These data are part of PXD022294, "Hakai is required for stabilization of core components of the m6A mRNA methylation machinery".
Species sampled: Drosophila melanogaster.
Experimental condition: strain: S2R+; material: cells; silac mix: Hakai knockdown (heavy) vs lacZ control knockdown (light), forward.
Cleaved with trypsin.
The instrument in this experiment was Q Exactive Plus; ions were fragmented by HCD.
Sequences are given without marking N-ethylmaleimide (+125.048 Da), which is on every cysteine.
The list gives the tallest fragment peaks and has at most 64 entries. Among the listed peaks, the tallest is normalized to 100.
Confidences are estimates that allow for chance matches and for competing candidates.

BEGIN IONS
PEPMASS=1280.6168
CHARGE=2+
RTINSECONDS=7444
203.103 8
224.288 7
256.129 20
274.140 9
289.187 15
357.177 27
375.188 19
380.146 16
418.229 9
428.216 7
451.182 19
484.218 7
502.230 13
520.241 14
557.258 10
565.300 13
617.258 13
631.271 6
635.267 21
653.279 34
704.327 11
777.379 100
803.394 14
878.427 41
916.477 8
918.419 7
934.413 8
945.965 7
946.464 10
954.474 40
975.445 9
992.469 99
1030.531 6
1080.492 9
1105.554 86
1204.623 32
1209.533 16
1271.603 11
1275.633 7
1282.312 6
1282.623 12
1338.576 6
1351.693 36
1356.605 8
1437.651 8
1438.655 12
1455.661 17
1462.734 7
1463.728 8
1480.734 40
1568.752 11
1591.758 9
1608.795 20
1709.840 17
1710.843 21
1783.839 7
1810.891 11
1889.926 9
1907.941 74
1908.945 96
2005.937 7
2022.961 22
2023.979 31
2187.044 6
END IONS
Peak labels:
289.187	y3 +AAK
418.229	y4 +E
565.300	y5 +F
777.379	y7 +PD
878.427	y8 +T
992.469	y9 +N
1105.554	y10 +I
1204.623	y11 +V
1351.693	y12 +F
1480.734	y13 +E
1608.795	y14 +Q
1709.840	y15 +T
1810.891	y16 +T
1907.941	y17 +P
954.474	y17++
2022.961	y18 +D
203.103	b2 +TT
274.140	b3 +A
375.188	b4 +T
653.279	b6 +YD
1080.492	b10
1209.533	b11 +E
1356.605	b12 +F
1455.661	b13 +V
1568.752	b14 +I
1783.839	b16 +NT
975.445	y9-NH3
1462.734	y13-H2O
1591.758	y14-NH3
1889.926	y17-H2O
945.965	y17-NH3++
2005.937	y18-NH3
256.129	b3-H2O
357.177	b4-H2O
520.241	b5-H2O
635.267	b6-H2O
934.413	b9-H2O
1338.576	b12-H2O
1437.651	b13-H2O
1271.603	prec-H2O++
380.146	internal TYD
428.216	internal PTTQ
451.182	internal ATYD
557.258	internal PTTQE
631.271	internal PDFEAA
704.327	internal PTTQEF
946.464	y17-NH3++ isotope
1438.655	b13-H2O isotope
1463.728	y13-H2O isotope
1710.843	y15 isotope
1908.945	y17 isotope
2023.979	y18 isotope
Putative peptide: TTATYDPTTQEFVINTPDFEAAK
Match confidence: firm
Other possibilities: none close
Molecular formula: C114H170N26O41 | Calculated mass: 2559.2017 Da | Matched intensity: 92% | Bond coverage: 18 of 22 | Precursor neutral mass: 2559.219 Da | Order not shown by the fragments: P17-D18, A21-K23